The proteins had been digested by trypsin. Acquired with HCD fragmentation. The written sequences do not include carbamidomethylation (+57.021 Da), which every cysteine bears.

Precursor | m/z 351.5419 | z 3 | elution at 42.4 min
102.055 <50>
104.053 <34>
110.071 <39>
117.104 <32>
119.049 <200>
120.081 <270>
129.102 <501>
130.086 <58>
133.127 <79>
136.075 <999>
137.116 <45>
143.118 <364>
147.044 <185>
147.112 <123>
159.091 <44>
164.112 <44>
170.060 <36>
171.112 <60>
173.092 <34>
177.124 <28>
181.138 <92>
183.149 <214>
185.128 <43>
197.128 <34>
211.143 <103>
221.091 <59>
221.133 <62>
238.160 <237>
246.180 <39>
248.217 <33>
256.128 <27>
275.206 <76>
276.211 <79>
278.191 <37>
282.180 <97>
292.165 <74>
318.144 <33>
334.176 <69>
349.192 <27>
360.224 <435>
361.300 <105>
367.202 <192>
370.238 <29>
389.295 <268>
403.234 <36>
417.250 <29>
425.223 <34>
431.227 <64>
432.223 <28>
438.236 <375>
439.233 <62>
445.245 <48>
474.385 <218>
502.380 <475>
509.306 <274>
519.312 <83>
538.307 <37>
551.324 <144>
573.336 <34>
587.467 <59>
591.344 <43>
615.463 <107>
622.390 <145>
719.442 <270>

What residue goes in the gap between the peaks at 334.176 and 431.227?
The distance between the peaks is 97.051, which fits the residue mass of proline (P), 97.053.

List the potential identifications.
YGIPLAYKK
How sure: firm
Lower-ranked matches: none close

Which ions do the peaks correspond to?
y1-H2O	129.10
y1-NH3	130.09
immonium Y	136.08
y1	147.11
b2	221.09
y2	275.21
internal PLA	282.18
b3	334.18
y6^2	360.22
a4	403.23
b4	431.23
b8-NH3^2	445.25
y4	509.31
internal PLAYK	573.34
y5	622.39
y6	719.44

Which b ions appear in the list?
b2, b3 and b4.